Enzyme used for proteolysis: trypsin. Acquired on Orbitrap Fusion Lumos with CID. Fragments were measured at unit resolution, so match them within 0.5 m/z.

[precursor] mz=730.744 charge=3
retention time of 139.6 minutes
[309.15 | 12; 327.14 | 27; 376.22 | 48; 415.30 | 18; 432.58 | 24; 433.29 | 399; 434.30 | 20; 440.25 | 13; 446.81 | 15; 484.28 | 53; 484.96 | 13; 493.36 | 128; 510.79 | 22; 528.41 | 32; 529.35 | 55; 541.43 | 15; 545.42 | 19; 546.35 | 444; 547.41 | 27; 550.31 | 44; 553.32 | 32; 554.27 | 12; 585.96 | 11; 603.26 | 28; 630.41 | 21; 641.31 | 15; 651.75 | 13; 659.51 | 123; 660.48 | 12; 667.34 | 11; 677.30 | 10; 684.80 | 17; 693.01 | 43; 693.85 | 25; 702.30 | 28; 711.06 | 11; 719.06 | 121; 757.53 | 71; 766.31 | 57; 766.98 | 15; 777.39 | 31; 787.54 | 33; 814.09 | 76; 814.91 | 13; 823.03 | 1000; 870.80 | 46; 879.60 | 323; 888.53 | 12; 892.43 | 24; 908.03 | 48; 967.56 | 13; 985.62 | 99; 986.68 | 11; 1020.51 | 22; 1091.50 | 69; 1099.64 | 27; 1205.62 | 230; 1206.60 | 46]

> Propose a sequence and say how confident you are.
{"(tmt)-EAVTFDQANPTQILGK(tmt)": "near certain"}

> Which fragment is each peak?
376.22 → y1
433.29 → y2
546.35 → y3
659.51 → y4
787.54 → y5
985.62 → y7
493.36 → y7^2
1099.64 → y8
550.31 → y8^2
630.41 → b4
777.39 → b5
892.43 → b6
1020.51 → b7
1091.50 → b8
1205.62 → b9
603.26 → b9^2
702.30 → b11^2
766.31 → b12^2
823.03 → b13^2
879.60 → b14^2
528.41 → y3-H2O
757.53 → b12-H2O^2
814.09 → b13-H2O^2
434.30 → y2 13C
547.41 → y3 13C
660.48 → y4 13C
986.68 → y7 13C
1206.60 → b9 13C

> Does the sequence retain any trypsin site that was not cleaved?
Missed sites: 0.